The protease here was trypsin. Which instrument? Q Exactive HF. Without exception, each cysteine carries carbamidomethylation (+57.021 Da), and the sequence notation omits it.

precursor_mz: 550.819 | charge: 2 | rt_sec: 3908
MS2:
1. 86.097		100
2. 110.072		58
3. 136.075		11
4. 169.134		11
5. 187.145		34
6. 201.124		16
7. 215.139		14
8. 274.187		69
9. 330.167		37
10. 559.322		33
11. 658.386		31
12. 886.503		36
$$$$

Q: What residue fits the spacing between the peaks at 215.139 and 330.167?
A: A residue mass of 115.027, that of aspartate (D), matches the observed gap of 115.028.

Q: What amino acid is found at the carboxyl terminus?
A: Arginine, symbol R.

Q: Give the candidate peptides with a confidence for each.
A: LTDIVGLDVR
ID confidence: confident, 99%

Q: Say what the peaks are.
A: 86.097 -> imm(L/I); 187.145 -> a2; 215.139 -> b2; 274.187 -> y2; 330.167 -> b3; 559.322 -> y5; 658.386 -> y6; 886.503 -> y8

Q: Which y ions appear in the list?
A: y2, y5, y6 and y8.